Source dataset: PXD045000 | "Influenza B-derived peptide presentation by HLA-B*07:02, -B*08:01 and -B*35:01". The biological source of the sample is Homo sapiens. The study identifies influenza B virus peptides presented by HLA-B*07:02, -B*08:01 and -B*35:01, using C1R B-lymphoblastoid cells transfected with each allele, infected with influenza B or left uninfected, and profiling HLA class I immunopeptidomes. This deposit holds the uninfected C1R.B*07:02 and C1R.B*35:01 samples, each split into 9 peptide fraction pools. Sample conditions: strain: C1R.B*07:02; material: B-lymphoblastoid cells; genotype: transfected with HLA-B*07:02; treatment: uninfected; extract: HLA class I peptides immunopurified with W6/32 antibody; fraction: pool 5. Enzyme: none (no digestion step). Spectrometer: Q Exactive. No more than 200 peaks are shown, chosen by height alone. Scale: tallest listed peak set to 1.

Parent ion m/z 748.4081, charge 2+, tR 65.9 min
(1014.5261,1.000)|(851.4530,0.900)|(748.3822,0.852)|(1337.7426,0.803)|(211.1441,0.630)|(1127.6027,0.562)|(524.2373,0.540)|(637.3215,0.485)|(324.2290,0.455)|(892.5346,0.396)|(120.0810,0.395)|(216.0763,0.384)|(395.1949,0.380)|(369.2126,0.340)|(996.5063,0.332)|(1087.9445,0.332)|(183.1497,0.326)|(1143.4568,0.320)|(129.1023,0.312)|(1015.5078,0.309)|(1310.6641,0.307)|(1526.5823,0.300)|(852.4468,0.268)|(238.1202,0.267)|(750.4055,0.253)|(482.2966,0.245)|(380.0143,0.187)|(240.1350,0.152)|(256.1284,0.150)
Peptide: ASPLLYTLIEKTM[Oxidation]
Match probability: 99%
Modifications: oxidation on M13
Chemical formula: C68H114N14O21S
Backbone bonds with an ion: 9 of 12
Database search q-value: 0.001
Source protein: Transferrin receptor protein 1 (TFRC, P02786)
Species: Homo sapiens
Measured neutral mass: 1494.802 Da
Peak labels: y7 at 851.4530 | y11 at 1337.7426 | int PL at 211.1441 | y9 at 1127.6027 | y4 at 524.2373 | y5 at 637.3215 | int PLL at 324.2290 | y3 at 395.1949 | b4 at 369.2126 | y8-H2O at 996.5063 | int PL-CO at 183.1497 | b3-H2O at 238.1202 | y6 at 750.4055 | b5 at 482.2966 | b3 at 256.1284